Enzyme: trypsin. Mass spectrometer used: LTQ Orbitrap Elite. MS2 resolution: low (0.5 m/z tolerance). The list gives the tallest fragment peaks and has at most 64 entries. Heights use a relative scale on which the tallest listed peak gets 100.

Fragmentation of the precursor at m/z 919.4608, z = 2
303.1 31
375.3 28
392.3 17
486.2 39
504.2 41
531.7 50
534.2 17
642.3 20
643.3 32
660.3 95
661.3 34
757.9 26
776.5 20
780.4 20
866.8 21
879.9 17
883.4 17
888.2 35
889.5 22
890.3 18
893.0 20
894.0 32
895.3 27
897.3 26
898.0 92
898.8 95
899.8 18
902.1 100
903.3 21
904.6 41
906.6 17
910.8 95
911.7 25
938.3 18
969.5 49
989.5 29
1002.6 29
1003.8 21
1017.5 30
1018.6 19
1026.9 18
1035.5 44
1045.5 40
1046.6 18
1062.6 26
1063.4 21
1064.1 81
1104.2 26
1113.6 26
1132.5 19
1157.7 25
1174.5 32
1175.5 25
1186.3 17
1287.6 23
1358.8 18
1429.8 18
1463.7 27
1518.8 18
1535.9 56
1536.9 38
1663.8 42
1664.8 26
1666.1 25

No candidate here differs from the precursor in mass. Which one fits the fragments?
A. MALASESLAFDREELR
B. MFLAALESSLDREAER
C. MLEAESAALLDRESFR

Option B. Matched b and y ions stand at 2 for A, 12 for B and 4 for C.

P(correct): 99%
Peaks accounted for: {"y3": 375.3, "b3": 392.3, "y4": 504.2, "y9^2": 531.7, "b5": 534.2, "y5-H2O": 642.3, "y5": 660.3, "y5 iso1": 661.3, "b7": 776.5, "y14^2": 780.4, "y7": 888.2, "prec-H2O^2": 910.8, "b10-H2O or y9-NH3": 1045.5, "y9": 1062.6, "y11-NH3": 1287.6, "b13": 1463.7, "b15": 1663.8, "b15 iso1": 1664.8}